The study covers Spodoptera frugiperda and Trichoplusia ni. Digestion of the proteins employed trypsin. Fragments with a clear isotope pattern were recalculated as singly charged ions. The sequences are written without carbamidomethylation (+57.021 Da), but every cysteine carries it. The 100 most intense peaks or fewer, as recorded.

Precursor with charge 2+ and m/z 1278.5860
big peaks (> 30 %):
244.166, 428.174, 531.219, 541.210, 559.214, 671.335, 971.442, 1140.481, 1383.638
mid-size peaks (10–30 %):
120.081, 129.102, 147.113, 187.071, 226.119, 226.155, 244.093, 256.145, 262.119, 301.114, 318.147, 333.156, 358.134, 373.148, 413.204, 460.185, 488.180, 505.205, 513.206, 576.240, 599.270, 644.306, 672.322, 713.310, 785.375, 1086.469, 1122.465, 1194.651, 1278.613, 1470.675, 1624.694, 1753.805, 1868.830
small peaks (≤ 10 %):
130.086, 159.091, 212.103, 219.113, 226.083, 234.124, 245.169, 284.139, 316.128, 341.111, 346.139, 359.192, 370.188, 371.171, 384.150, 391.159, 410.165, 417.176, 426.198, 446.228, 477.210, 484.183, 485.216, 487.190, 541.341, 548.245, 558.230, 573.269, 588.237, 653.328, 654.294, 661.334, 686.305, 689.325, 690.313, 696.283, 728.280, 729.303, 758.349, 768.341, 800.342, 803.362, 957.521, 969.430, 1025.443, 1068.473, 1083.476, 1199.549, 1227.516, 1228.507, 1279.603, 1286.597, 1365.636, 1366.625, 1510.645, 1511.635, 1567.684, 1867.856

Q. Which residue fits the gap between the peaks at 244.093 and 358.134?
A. A gap of 114.041 fits asparagine (N), residue mass 114.043.

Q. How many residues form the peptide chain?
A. 25 amino acid residues.

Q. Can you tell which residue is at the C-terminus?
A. K, lysine.

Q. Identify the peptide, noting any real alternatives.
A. GGENFAIGGPWSPSLDGENPQSDPK
P(correct): 99%
Other candidates: none

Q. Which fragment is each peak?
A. 120.081 is imm F, 129.102 is y(1)-H2O, 130.086 is y(1)-NH3, 147.113 is y(1), 159.091 is imm W, 187.071 is int GE, 212.103 is int NP, 219.113 is int FA, 226.083 is b(3)-H2O, 226.119 is int PQ, 226.155 is y(2)-H2O, 234.124 is int NF-CO, 244.093 is b(3), 244.166 is y(2), 245.169 is y(2) 13C, 256.145 is int PW-CO, 262.119 is int NF, 284.139 is int PW, 301.114 is int GEN, 333.156 is int NFA, 341.111 is b(4)-NH3, 358.134 is b(4), 359.192 is y(3), 371.171 is int PWS, 373.148 is int ENF-H2O, 391.159 is int ENF, 413.204 is int PSLD, 428.174 is int PQSD, 446.228 is y(4), 477.210 is a(5), 487.190 is b(5)-H2O, 488.180 is b(5)-NH3, 505.205 is b(5), 548.245 is a(6), 558.230 is b(6)-H2O, 559.214 is b(6)-NH3, 576.240 is b(6), 599.270 is int PSLDGE, 653.328 is y(6)-H2O, 661.334 is a(7), 671.335 is y(6), 689.325 is b(7), 785.375 is y(7), 803.362 is b(9), 971.442 is y(9), 1086.469 is y(10), 1199.549 is y(11), 1286.597 is y(12), 1365.636 is y(13)-H2O, 1366.625 is y(13)-NH3, 1383.638 is y(13), 1753.805 is y(16), 1867.856 is y(18), 1868.830 is b(19)-NH3

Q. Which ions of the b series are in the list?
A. b3, b4, b5, b6, b7 and b9.

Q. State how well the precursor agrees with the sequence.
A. The calculated m/z is 1278.5855, so the error is +0.4 ppm.

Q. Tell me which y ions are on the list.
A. y1, y2, y3, y4, y6, y7, y9, y10, y11, y12, y13, y16 and y18.

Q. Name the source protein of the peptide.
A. Cell division cycle and apoptosis regulator protein 1 (LOC118268117, A0A9R0D306, Spodoptera frugiperda), residues 396 to 420; it is shared, with other genes numbering 1.